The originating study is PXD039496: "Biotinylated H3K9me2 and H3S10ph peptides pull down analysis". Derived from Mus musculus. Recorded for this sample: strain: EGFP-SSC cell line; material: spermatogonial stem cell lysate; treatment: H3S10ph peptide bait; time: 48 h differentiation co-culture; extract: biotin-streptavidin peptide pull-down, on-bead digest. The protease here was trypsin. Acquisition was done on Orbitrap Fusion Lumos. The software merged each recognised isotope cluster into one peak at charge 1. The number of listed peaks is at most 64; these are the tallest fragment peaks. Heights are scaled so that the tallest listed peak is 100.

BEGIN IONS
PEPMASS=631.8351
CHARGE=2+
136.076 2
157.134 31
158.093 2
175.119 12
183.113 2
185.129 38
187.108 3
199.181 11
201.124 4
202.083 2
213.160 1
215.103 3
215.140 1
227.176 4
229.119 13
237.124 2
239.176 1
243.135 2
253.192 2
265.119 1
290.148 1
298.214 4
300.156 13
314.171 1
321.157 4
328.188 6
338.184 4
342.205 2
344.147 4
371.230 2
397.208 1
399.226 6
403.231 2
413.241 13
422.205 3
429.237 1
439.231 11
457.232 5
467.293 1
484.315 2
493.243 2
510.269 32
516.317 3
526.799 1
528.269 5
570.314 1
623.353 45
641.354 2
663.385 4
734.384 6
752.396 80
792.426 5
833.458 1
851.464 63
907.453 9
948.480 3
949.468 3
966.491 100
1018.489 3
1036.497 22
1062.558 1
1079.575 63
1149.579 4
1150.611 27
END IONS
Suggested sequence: LLEDEFIIDR (0.90)
Molecular formula: C57H91N13O19
Monoisotopic mass: 1261.6554 Da
Mass error: +0.2 ppm
Bond coverage: 9 of 9
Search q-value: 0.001
Interpreted peaks: 1036.497 -> y(8), 175.119 -> y(1), 199.181 -> a(2), 907.453 -> y(7), 792.426 -> y(6), 663.385 -> y(5), 227.176 -> b(2), 1149.579 -> y(9), 1018.489 -> y(8)-H2O, 516.317 -> y(4), 403.231 -> y(3), 158.093 -> y(1)-NH3, 290.148 -> y(2)